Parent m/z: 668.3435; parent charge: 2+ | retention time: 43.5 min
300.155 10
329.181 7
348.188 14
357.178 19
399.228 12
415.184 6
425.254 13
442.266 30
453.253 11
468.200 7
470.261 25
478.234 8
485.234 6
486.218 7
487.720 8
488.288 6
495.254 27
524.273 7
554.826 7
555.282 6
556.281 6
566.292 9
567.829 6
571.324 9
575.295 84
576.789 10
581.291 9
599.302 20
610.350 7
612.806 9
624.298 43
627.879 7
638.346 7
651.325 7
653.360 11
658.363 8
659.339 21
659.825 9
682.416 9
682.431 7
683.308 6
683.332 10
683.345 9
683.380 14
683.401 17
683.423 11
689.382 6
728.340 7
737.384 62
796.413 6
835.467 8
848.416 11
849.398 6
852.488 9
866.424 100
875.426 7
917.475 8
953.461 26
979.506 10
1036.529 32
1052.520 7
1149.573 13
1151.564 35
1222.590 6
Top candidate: LADGIELEFNSK (confident)
Modifications: none
Chemical formula: C59H94N14O21
Calculated mass: 1334.6718 Da
Precursor error: +0.5 ppm
Share of listed intensity explained: 53%
Backbone bonds with an ion: 9 of 11
Identified fragments:
y7: 866.424
y6: 737.384
y5: 624.298
y10: 1151.564
y9: 1036.529
a5: 442.266
y4: 495.254
b5: 470.261
precursor-H2O^2+: 659.339
b6: 599.302
b4: 357.178
y3: 348.188
y7-H2O: 848.416
b3: 300.155
y8: 979.506
b6-H2O: 581.291
precursor-NH3^2+: 659.825
y4-NH3: 478.234
a4: 329.181
y7-NH3: 849.398
internal DGIE: 415.184
y11: 1222.590

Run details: Source organism: Phocaeicola dorei CL02T00C15. Digest: trypsin. Data were collected on timsTOF Pro.